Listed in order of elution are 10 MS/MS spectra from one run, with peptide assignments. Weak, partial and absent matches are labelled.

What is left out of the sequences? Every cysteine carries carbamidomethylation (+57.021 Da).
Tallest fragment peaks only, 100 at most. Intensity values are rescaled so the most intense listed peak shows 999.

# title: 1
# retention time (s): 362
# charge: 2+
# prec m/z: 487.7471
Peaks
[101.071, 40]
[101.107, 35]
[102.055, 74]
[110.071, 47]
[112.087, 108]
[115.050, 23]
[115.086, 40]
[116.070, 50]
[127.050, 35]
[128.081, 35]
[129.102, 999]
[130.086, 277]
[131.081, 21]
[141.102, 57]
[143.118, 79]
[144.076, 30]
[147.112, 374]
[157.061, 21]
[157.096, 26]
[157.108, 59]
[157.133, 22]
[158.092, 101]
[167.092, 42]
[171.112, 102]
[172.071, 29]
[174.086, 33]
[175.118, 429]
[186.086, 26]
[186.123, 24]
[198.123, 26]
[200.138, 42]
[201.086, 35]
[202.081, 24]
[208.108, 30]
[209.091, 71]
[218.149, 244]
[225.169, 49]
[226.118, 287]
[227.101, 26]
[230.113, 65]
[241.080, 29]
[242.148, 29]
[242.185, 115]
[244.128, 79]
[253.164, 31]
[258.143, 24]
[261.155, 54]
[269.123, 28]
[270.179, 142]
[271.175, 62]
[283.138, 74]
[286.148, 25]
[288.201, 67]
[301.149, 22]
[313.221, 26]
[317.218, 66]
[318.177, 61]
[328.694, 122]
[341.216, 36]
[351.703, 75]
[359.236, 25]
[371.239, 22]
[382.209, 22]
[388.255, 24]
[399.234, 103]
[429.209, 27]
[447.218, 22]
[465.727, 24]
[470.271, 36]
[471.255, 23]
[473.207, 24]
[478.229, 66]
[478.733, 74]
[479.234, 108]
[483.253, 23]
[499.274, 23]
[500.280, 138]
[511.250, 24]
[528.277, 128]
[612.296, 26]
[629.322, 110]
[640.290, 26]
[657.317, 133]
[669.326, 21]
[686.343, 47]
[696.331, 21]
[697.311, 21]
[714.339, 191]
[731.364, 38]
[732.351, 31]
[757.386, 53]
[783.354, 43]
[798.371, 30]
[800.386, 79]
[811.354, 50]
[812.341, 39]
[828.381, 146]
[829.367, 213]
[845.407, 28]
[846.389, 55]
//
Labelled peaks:
101.11,Imm-K
102.06,Imm-E
112.09,Imm-R-NH3
129.10,y1-H2O
130.09,y1-NH3
147.11,y1
244.13,y2-NH3
253.16,b2-NH3
261.16,y2
301.15,y3-NH3
318.18,y3
371.24,a3
382.21,b3-NH3
399.23,b3
429.21,y4-H2O
447.22,y4
479.23,prec-NH3²⁺
500.28,a4
511.25,b4-NH3
528.28,b4
629.32,a5
640.29,b5-NH3
657.32,b5
686.34,a6
696.33,b6-H2O
697.31,b6-NH3
714.34,b6
800.39,a7
811.35,b7-NH3
828.38,b7
ID: RLEEEGNK - 99%
Theoretical neutral mass: 973.4829 Da
Bond coverage: 5 of 7
Precursor neutral mass: 973.480 Da

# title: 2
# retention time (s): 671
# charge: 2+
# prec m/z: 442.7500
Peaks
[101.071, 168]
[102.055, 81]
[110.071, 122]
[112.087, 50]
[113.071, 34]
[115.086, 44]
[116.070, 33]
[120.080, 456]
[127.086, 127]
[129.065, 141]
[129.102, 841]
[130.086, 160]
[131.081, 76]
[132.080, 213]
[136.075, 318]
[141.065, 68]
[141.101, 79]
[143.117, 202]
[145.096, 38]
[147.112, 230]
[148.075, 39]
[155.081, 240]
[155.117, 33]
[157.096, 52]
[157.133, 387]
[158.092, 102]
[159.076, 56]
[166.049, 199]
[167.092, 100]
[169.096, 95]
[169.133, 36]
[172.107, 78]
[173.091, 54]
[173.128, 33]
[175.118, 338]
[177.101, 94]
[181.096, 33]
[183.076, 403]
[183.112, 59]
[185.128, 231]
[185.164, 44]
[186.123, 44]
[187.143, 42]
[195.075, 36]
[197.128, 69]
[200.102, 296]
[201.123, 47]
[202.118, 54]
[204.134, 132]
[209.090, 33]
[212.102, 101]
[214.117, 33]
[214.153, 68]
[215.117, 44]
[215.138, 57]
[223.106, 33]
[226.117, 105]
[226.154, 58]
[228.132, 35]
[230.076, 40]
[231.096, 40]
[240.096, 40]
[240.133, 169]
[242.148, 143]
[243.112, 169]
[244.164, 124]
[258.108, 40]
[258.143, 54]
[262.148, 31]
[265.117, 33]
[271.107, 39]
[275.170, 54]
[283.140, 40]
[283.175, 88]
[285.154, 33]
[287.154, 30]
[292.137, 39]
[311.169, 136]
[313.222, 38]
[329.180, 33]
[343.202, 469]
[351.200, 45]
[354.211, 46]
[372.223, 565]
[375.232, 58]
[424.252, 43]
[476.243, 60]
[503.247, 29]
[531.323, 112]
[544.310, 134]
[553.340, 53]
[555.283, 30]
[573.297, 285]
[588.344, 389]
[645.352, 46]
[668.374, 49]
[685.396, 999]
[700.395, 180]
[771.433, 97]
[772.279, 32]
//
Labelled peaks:
101.07,Imm-Q
112.09,Imm-R-NH3
158.09,y1-NH3
172.11,a2
175.12,y1
183.08,b2-NH3
200.10,b2
212.10,internal PGG
214.12,internal GGV
262.15,y2
283.14,internal QPG
311.17,internal PGGV
343.20,y7²⁺
375.23,y3
424.25,internal PGGVL
531.32,y5
588.34,y6
668.37,y7-NH3
685.40,y7
ID: AQPGGVLSR - 99%
Theoretical neutral mass: 883.4876 Da
Bond coverage: 6 of 8
Precursor neutral mass: 883.485 Da

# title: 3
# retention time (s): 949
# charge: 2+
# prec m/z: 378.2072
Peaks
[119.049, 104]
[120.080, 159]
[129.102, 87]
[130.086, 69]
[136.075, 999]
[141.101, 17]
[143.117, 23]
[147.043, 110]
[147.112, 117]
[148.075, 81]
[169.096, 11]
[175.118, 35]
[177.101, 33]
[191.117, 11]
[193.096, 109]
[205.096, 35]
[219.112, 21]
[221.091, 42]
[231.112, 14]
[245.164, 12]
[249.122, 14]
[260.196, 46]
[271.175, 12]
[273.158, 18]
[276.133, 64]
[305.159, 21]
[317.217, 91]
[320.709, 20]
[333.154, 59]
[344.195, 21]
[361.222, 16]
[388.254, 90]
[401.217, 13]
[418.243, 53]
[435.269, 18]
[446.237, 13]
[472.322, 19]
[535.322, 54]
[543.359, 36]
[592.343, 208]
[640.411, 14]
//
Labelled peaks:
120.08,Imm-F
129.10,y1-H2O
130.09,y1-NH3
136.08,Imm-Y
147.11,y1
177.10,internal GF-CO
191.12,internal FA-CO
193.10,a2
205.10,internal GF
219.11,internal FA
221.09,b2
260.20,y2
276.13,internal GFA
317.22,y3
333.15,internal GFAG
388.25,y4
535.32,y5
592.34,y6
ID: YGFAGLK - 99%
Theoretical neutral mass: 754.4014 Da
Bond coverage: 6 of 6
Precursor neutral mass: 754.400 Da

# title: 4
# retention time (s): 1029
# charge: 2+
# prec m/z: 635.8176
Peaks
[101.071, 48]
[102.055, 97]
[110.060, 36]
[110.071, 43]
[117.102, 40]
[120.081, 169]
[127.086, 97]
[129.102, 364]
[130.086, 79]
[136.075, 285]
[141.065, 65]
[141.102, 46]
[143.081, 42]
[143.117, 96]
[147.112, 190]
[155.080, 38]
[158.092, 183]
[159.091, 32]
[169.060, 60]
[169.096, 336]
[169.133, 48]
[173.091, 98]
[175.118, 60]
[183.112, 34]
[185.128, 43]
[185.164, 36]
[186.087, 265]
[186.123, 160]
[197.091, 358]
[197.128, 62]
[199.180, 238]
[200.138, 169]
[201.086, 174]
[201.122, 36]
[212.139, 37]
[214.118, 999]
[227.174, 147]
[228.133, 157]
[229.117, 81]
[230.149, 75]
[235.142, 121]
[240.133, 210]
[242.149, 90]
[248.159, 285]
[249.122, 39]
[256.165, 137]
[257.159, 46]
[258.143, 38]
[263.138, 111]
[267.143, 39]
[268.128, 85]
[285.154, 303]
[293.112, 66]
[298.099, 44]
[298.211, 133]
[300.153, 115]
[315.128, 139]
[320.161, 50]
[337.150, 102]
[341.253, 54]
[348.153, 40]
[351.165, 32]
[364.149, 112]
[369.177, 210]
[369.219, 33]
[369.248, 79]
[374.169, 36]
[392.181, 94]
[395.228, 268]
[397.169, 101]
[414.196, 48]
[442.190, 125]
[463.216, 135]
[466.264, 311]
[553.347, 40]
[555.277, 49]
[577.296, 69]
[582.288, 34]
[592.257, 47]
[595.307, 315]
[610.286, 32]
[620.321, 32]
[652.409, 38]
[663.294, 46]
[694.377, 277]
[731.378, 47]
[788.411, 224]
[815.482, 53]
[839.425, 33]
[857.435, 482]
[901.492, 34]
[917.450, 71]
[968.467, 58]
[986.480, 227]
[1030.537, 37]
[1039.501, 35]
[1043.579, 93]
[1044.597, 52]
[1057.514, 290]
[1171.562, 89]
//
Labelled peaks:
102.06,Imm-E
120.08,Imm-F
129.10,y1-H2O
130.09,y1-NH3
136.08,Imm-Y
147.11,y1
158.09,internal NA-CO
173.09,internal AE-CO
186.09,internal NA
186.12,a2
197.09,b2-NH3
201.09,internal AE
201.12,internal VE-CO
214.12,b2
229.12,internal VE
230.15,y2-H2O
235.14,internal YV-CO
248.16,y2
249.12,internal FT
257.16,a3
263.14,internal YV
267.14,b3-H2O
268.13,b3-NH3
285.15,b3
293.11,internal EY
300.15,internal VEA
315.13,internal NAE
320.16,internal AFT
348.15,internal EAF
364.15,internal AEY
374.17,internal EYV-H2O
392.18,internal EYV
395.23,y3
397.17,b4-NH3
414.20,b4
463.22,internal AEYV
466.26,y4
577.30,y5-H2O
595.31,y5
694.38,y6
839.43,y7-H2O
857.44,y7
968.47,y8-H2O
986.48,y8
1039.50,y9-H2O
1057.51,y9
1171.56,y10
ID: VNAEYVEAFTK - 99%
Theoretical neutral mass: 1269.6241 Da
Bond coverage: 10 of 10
Precursor neutral mass: 1269.621 Da

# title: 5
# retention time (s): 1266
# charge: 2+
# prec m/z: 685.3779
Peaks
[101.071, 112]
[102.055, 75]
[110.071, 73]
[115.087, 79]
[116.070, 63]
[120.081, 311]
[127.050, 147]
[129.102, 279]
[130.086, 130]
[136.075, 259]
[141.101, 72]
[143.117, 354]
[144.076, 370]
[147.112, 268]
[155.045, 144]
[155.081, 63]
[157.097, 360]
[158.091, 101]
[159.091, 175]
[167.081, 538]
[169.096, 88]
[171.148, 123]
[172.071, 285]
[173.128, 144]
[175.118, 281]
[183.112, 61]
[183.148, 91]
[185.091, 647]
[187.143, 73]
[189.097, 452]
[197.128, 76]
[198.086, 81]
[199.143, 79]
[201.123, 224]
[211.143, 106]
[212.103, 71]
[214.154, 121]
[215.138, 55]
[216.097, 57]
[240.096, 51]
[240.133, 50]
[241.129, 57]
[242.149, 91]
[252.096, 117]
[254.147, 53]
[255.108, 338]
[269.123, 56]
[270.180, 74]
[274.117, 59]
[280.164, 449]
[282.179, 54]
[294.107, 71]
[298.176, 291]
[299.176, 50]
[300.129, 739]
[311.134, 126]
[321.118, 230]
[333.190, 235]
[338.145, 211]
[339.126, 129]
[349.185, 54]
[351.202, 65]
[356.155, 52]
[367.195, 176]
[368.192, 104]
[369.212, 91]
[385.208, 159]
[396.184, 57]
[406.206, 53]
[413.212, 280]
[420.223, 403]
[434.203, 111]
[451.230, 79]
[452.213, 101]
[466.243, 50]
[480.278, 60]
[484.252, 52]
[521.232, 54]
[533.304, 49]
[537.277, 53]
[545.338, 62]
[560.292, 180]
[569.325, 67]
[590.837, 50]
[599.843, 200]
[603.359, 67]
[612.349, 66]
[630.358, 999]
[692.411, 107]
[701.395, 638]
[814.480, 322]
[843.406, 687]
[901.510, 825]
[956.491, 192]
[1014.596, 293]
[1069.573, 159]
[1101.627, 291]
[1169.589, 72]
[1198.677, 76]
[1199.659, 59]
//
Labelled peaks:
129.10,y1-H2O
130.09,y1-NH3
144.08,a2
147.11,y1
155.05,b2-NH3
159.09,Imm-W
172.07,b2
241.13,a3
252.10,b3-NH3
269.12,b3
280.16,internal PSL-H2O
282.18,internal IAP
298.18,internal PSL
333.19,y2
338.15,b4-H2O
339.13,b4-NH3
351.20,y6²⁺
356.16,b4
369.21,internal SIAP
385.21,internal PSLS
420.22,y3
451.23,b5-H2O
452.21,b5-NH3
484.25,internal PLSW
533.30,y4
569.33,internal PSLSIA
590.84,y11-H2O²⁺
599.84,y11²⁺
612.35,y5-H2O
630.36,y5
701.40,y6
814.48,y7
901.51,y8
1014.60,y9
1101.63,y10
1198.68,y11
ID: GNPSLSIAPLSWK - 65%; else GNPSISIAPLSWK - 30%
The I/L forms fit the peaks equally well.
Precursor neutral mass: 1368.741 Da

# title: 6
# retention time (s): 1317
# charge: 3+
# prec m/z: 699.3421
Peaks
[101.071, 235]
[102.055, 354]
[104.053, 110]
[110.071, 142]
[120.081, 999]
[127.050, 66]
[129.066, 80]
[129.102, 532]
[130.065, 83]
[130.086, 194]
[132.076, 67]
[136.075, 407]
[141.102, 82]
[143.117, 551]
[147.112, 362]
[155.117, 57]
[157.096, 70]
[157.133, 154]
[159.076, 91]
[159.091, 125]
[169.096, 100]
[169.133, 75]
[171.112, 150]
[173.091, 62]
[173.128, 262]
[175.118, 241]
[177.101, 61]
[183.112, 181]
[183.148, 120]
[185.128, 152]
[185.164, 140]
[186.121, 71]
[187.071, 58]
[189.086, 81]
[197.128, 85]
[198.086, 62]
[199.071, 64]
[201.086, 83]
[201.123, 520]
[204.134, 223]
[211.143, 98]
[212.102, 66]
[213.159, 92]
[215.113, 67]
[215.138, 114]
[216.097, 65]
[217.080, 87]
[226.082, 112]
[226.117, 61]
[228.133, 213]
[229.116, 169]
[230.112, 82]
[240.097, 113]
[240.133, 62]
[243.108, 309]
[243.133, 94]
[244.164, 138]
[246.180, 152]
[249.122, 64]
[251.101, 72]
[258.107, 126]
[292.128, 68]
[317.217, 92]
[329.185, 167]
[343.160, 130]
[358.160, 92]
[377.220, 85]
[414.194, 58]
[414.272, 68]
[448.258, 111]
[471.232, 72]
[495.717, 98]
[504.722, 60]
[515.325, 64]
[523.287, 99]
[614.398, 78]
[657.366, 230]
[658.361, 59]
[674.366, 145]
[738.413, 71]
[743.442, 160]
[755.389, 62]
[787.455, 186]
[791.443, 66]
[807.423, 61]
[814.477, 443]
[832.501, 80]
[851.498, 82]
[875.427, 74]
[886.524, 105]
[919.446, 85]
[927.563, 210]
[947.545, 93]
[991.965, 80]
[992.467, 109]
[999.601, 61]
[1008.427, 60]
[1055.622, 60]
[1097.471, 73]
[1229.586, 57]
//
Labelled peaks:
101.07,Imm-Q
102.06,Imm-E
104.05,Imm-M
110.07,Imm-H
120.08,Imm-F
129.10,y1-H2O
130.09,y1-NH3
136.08,Imm-Y
147.11,y1
173.13,a2
183.11,b2-H2O
201.12,b2
246.18,y2
377.22,y3
448.26,y4
755.39,y13²⁺
791.44,y7
875.43,y15-NH3²⁺
947.55,y9
991.97,y17²⁺
992.47,y17²⁺ 13C
ID: ISEQEYFDHGVLMVAMVK - 99%
Theoretical neutral mass: 2095.0118 Da
Bond coverage: 9 of 17
Precursor neutral mass: 2095.004 Da

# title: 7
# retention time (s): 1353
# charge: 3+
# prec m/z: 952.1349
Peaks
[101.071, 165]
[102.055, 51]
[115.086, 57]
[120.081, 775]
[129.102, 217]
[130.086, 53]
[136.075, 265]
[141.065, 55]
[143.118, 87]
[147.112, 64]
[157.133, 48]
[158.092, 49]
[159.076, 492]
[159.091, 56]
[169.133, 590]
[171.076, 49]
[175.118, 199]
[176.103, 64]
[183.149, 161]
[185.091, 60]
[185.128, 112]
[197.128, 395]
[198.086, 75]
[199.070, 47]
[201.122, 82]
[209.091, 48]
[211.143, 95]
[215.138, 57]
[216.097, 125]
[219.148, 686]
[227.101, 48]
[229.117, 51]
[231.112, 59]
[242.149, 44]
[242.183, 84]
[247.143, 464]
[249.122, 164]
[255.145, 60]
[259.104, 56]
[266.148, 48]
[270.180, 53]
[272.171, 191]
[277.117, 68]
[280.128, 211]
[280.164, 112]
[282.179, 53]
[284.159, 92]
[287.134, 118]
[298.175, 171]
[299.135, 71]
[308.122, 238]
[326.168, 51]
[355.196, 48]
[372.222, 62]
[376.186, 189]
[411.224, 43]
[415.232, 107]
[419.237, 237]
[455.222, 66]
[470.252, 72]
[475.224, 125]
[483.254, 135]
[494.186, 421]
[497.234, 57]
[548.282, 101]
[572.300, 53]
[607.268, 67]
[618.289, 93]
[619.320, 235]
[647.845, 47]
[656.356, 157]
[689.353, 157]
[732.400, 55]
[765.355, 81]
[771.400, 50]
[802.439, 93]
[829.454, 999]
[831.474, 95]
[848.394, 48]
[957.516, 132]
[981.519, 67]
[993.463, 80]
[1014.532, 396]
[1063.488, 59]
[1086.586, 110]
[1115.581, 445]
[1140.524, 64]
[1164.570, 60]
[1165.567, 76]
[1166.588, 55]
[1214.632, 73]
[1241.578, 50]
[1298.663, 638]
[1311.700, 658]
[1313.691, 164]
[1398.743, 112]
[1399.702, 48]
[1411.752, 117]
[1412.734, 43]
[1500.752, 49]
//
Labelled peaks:
101.07,Imm-Q
102.06,Imm-E
120.08,Imm-F
136.08,Imm-Y
141.07,internal TG-H2O
157.13,internal IA-CO
158.09,y1-NH3
159.08,internal TG
169.13,internal PV-CO
175.12,y1
183.15,internal PI-CO
185.09,internal SP
185.13,internal IA
197.13,internal PV
198.09,internal TN-H2O
201.12,internal VT
209.09,internal EP-H2O
211.14,internal PI
216.10,internal TN
219.15,a2
227.10,internal EP
229.12,internal VE
231.11,internal FT-H2O
247.14,b2
249.12,internal FT
255.15,y2-NH3
259.10,internal SGN
266.15,internal PVS-H2O
272.17,y2
277.12,internal EF
280.16,internal PVT-H2O
282.18,internal PIA
284.16,internal PVS
287.13,internal TGQ
298.18,internal PVT
326.17,internal VEP
355.20,internal PVTG
376.19,b3
411.22,internal PIAE
415.23,y7²⁺
419.24,y3
455.22,b4-H2O
470.25,y8-H2O²⁺
483.25,internal PVTGQ
548.28,y4
572.30,b5
618.29,internal PVSGNY
619.32,y5
647.85,y12-NH3²⁺
656.36,y12²⁺
732.40,y6
829.45,y7
957.52,y8
993.46,b9
1014.53,y9
1115.58,y10
1140.52,b10
1241.58,b11
1311.70,y12
1398.74,y13
ID: FVEPVSGNYFTNTSPVTGQPIAEFPR - 99%
Theoretical neutral mass: 2853.3974 Da
Bond coverage: 18 of 25
Precursor neutral mass: 2853.383 Da

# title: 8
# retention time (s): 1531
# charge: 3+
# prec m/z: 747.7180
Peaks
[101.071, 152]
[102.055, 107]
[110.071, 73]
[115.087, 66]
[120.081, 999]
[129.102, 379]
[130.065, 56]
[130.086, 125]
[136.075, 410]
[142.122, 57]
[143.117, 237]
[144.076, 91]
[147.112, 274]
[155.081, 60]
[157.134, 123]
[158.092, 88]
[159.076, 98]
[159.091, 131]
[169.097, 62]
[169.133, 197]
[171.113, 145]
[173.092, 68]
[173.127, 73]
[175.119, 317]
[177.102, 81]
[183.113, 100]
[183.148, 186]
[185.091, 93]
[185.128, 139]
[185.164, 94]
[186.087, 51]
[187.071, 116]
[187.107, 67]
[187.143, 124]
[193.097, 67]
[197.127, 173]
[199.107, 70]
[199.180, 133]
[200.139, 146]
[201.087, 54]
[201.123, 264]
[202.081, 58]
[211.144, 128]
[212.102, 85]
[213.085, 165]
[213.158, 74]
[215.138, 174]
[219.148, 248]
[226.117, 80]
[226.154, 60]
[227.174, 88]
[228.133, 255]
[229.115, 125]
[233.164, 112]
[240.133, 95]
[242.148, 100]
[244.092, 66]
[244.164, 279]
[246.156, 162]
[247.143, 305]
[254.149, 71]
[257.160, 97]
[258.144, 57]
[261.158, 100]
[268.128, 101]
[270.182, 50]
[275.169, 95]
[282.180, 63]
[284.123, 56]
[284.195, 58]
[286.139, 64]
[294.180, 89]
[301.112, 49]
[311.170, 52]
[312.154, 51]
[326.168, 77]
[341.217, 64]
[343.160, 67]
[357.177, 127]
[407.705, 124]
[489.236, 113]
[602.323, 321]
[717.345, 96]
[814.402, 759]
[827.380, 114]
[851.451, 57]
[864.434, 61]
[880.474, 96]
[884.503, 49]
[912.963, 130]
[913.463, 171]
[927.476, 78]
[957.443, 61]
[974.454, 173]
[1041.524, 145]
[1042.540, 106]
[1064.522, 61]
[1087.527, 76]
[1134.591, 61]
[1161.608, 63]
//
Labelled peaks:
102.06,Imm-E
120.08,Imm-F
143.12,a2
158.09,y1-NH3
171.11,b2
175.12,y1
200.14,a3
228.13,b3
244.09,internal GGE
246.16,y2
268.13,internal GEV-H2O
286.14,internal GEV
301.11,internal NDA
326.17,internal LPD
341.22,internal IIN
343.16,internal EVN
357.18,b4
407.71,y8²⁺
489.24,y5
602.32,y6
717.35,y7
814.40,y8
827.38,b9
927.48,y9
957.44,b10-NH3
974.45,b10
1041.52,y10
1064.52,y21²⁺
1087.53,b11
ID: LGGEVNDAAFIINLPDLGGEAR - 99%
Theoretical neutral mass: 2240.1437 Da
Bond coverage: 15 of 21
Precursor neutral mass: 2240.132 Da

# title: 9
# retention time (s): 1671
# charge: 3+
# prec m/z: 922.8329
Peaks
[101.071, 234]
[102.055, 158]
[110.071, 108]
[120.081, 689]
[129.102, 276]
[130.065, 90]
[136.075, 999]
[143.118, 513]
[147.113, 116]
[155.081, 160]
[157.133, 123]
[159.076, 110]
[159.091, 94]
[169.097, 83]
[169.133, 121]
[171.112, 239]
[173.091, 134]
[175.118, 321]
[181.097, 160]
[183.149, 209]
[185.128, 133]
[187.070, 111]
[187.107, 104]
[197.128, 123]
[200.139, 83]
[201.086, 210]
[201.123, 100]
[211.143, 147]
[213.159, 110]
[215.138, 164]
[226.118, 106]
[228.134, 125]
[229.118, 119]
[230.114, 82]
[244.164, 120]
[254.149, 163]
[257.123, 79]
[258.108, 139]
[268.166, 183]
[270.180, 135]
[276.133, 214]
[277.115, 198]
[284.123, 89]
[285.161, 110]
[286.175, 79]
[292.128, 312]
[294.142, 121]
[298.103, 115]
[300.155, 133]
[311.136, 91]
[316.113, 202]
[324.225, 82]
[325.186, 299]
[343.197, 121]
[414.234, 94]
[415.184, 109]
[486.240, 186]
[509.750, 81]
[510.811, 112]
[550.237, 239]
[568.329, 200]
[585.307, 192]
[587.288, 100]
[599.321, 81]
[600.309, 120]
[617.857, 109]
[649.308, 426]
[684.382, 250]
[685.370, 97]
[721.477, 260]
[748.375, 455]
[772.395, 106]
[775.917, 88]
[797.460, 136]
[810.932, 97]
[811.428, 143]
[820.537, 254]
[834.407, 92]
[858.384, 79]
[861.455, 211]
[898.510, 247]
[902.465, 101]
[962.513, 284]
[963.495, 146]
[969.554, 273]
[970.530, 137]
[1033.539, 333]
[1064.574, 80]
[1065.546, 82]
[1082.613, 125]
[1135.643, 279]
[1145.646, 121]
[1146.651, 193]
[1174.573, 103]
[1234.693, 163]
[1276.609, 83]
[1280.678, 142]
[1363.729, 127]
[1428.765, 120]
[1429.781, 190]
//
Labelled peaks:
101.07,a2
102.06,Imm-E
175.12,y1
258.11,internal GEA
268.17,internal LAT-H2O
286.18,internal LAT
298.10,internal AED-H2O
300.16,internal VAE
316.11,internal AED
324.23,internal PLL
415.18,internal VAED
486.24,y4-CH4SO
510.81,b10²⁺
550.24,y4
568.33,b11²⁺
585.31,y5-CH4SO
617.86,b12²⁺
649.31,y5
721.48,b7
748.38,y6
797.46,y7-CH4SO
810.93,b16²⁺
811.43,b16²⁺ 13C
820.54,b8
861.46,y7
898.51,y8-CH4SO
962.51,y8
1033.54,y9
1135.64,b11
1234.69,b12
ID: AGRPLLIVAEDVEGEALATLVVNNM[+15.9949]R - 99%
Theoretical neutral mass: 2765.4746 Da
Bond coverage: 13 of 25
Precursor neutral mass: 2765.477 Da

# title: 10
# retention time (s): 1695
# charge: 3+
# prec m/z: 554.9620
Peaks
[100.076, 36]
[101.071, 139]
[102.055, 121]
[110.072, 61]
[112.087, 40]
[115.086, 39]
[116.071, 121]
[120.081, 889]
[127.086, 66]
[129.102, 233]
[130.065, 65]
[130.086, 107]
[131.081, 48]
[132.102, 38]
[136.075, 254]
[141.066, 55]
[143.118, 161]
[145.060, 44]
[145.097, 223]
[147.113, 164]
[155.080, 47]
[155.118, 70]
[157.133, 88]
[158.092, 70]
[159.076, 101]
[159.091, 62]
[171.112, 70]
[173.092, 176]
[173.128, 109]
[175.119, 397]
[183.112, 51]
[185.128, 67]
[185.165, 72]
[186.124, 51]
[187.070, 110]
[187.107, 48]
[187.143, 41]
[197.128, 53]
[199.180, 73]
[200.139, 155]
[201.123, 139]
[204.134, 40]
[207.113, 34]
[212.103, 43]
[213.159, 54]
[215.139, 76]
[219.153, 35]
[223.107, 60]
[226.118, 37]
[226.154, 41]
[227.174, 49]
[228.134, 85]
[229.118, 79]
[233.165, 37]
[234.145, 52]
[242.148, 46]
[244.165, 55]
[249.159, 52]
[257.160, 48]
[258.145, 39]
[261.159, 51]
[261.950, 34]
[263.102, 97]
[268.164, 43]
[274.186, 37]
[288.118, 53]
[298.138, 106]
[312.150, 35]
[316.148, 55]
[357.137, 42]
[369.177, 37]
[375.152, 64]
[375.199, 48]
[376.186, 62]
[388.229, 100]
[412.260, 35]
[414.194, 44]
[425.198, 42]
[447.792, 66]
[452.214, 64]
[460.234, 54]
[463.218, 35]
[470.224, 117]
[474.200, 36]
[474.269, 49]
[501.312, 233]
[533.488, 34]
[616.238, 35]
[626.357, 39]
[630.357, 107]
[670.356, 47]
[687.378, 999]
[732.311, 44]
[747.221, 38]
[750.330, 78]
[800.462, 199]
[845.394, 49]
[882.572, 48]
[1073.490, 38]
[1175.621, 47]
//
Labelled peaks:
102.06,Imm-E
112.09,Imm-R-NH3
120.08,Imm-F
143.12,internal LG-CO
145.10,a2
155.08,b2-H2O
158.09,y1-NH3
159.08,internal AD-CO
171.11,internal LG
173.09,b2
173.13,internal SI-CO
175.12,y1
183.11,internal SI-H2O
187.07,internal AD
199.18,internal LL-CO
200.14,internal LN-CO
201.12,internal SI
227.17,internal LL
228.13,internal LN
229.12,internal DL
233.17,internal IF-CO
257.16,y2-NH3
261.16,internal IF
263.10,internal FD
274.19,y2
288.12,b3
298.14,internal DSI-H2O
316.15,internal DSI
357.14,b4-H2O
375.15,b4
376.19,internal IFD
388.23,y3
463.22,internal DSIF
470.22,b5-H2O
501.31,y4
630.36,y5
670.36,y6-NH3
687.38,y6
732.31,b7-H2O
750.33,b7
800.46,y7
845.39,b8-H2O
ID: TADSIFDLLGELNVR - 99%
Theoretical neutral mass: 1661.8625 Da
Bond coverage: 11 of 14
Precursor neutral mass: 1661.864 Da

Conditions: Digestion enzyme: trypsin. MS2 spectra: HCD, acquired on Q Exactive HF.